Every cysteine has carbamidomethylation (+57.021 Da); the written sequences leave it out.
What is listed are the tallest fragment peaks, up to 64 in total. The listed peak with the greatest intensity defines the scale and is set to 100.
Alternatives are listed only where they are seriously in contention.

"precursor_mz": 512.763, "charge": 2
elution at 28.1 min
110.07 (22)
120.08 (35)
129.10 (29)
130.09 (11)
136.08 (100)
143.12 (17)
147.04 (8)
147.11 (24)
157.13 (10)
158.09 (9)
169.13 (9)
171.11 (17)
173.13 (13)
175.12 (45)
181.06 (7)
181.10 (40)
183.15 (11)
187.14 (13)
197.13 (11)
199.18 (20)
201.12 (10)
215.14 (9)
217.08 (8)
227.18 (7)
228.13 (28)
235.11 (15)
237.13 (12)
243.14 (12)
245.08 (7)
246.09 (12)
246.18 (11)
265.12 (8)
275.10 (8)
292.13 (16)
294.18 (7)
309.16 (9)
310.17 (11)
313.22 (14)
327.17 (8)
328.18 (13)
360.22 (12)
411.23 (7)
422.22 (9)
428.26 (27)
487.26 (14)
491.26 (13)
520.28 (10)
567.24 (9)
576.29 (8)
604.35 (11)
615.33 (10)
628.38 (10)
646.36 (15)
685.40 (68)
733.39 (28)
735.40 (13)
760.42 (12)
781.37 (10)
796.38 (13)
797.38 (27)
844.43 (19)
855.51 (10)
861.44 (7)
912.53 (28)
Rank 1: YQELMNVK
Confidence: 99%
Matched intensity: 28%
Cleavages seen: 7 of 7
Neutral mass: 1023.511 Da
Order not shown by the fragments: none
Fragment annotation: y1 = 147.11, y2 = 246.18, y3 = 360.22, y4 = 491.26, y5 = 604.35, y6 = 733.39, y7 = 861.44, b2 = 292.13, y1-H2O = 129.10, y1-NH3 = 130.09, y7-NH3 = 844.43, y7-H2O++ = 422.22, b2-NH3 = 275.10, immonium Y = 136.08

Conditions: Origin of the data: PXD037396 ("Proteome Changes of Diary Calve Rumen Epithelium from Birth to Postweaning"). The biological source of the sample is Bos taurus. Recorded for this sample: strain: Holstein; material: rumen epithelium. The proteins were cleaved with trypsin. Measured on Q Exactive HF (HCD).